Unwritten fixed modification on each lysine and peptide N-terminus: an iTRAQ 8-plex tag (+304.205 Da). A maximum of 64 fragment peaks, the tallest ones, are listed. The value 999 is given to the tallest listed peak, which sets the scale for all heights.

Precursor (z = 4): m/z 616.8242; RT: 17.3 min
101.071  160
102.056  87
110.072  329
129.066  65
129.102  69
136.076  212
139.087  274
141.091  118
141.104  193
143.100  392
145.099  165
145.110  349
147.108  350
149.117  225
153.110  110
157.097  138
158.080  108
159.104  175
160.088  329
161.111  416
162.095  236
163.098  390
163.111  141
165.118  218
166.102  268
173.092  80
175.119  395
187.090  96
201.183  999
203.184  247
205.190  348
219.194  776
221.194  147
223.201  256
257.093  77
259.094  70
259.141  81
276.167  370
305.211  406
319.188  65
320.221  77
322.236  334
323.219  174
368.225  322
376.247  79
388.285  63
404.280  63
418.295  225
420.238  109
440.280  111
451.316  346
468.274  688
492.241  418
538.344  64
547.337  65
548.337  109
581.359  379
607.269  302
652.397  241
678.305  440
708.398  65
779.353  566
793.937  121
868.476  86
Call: YLATDKDGNVTADSETR [99%]
Modified residues: only the fixed ones | Calculated monoisotopic mass: 2463.2703 Da | Error: -1.0 ppm | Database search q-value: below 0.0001 | From protein: Fascin (A0A3Q1GQQ5) | Protein positions: 68-84 | Neutral mass: 2463.268 Da | Order not fixed by the main ion series: T4-D5, K6-D7, G8-N9, S14-E15
Fragment matches: imm E at 102.056, imm Y at 136.076, y1 at 175.119, y2-NH3 at 259.141, y2 at 276.167, intact tag at 305.211, a1 at 440.280, b1 at 468.274, y4 at 492.241, b2 at 581.359, y5 at 607.269, b3 at 652.397, y6 at 678.305, b7++ at 708.398, y7 at 779.353, b9++ at 793.937, b5 at 868.476

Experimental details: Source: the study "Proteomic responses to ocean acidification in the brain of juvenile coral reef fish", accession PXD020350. Taxonomy: Acanthochromis polyacanthus. The sample: material: whole brain; time: juvenile, 5 weeks old; extract: protein, tryptic peptides, SCX fractionated; mixed channels: control and elevated CO2 (short-term, long-term, inter-generational) for sensitive and tolerant parental phenotypes. The protein sample was treated with trypsin for digestion. Which instrument? Q Exactive HF.